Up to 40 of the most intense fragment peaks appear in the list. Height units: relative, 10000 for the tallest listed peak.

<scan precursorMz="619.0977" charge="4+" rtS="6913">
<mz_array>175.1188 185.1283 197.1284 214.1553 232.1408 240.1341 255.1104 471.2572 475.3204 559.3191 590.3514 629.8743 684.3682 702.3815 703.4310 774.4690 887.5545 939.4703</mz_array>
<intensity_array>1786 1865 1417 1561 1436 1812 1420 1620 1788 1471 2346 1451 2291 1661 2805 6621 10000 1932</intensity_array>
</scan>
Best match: QIFVVDPMLATGGSAVLAIDSLKK (fairly confident)
Formula: C112H189N27O33S
Theoretical neutral mass: 2472.3662 Da
Share of listed intensity explained: 75%
Bond coverage: 7 of 23
Source protein: Uracil phosphoribosyltransferase (upp, Q8DST6)
Neutral mass: 2472.362 Da
Fragment ions: 185.1283 (int. LA); 214.1553 (a2); 471.2572 (b4-NH3); 475.3204 (y4); 590.3514 (y5); 629.8743 (y13++); 684.3682 (b6-H2O); 702.3815 (b6); 703.4310 (y6); 774.4690 (y7); 887.5545 (y8)

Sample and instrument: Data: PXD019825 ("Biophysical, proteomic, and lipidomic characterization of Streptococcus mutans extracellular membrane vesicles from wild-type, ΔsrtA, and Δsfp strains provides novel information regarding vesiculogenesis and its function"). Sampled organism(s): Streptococcus mutans serotype C. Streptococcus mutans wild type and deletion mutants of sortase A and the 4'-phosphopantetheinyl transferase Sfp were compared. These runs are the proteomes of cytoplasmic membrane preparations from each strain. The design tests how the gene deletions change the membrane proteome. Recorded for this sample: material: cytoplasmic membrane; medium: Terleckyj defined medium; genotype: srtA deletion. Digestion of the proteins employed trypsin. Acquisition instrument: Q Exactive HF.